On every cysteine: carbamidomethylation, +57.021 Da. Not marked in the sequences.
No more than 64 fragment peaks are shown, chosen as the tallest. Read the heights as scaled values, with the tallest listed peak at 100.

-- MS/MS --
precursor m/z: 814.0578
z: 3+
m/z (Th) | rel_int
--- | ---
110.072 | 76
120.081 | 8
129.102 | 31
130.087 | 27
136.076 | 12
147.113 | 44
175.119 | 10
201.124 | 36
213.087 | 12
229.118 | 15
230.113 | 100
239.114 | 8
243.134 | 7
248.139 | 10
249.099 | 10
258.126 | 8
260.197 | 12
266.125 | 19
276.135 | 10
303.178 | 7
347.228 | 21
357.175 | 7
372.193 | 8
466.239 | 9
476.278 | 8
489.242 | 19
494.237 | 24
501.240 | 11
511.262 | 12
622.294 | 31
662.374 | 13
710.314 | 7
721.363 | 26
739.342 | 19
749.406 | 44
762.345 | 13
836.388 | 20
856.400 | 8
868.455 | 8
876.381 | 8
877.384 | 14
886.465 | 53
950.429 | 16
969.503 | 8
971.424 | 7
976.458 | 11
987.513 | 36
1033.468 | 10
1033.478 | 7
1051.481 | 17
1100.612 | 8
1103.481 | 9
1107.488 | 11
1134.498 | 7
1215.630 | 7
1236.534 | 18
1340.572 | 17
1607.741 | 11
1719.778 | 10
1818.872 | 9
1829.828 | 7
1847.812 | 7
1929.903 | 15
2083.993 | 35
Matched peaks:
147.113,y1 +K
260.197,y2 +L
347.228,y3 +S
476.278,y4 +E
662.374,y6 +SV
749.406,y7 +S
886.465,y8 +H
987.513,y9 +T
1215.630,y11 +DI
1818.872,y17
2083.993,y19 +HQ
229.118,b2 +DL
357.175,b3 +Q
494.237,b4 +H
622.294,b5 +Q
721.363,b6 +V
836.388,b7 +D
950.429,b8 +N
1051.481,b9 +T
1340.572,b12 +SSD
129.102,y1-H2O
130.087,y1-NH3
868.455,y8-H2O
969.503,y9-H2O
1929.903,y18-NH3
1033.468,b9-H2O
1847.812,b17-H2O
201.124,a2
466.239,a4
239.114,int. TH
266.125,int. QH
110.072,imm. H
Suggested sequence: DLQHQVDNTSSDITHSSVESLK [99%]
Modified residues: none
Error: +0.1 ppm
Observed mass: 2439.152 Da

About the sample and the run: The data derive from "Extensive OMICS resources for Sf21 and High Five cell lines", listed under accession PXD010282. Organisms in this study: Spodoptera frugiperda and Trichoplusia ni. The sample: strain: Sf21; material: cells; extract: tryptic peptides, high pH reversed-phase prefractionated; method: MaxQuant Andromeda peak list, HCD FTMS. Protein cleavage by trypsin. The peak lists were processed by MaxQuant, which moves fragments of known charge to their 1+ m/z.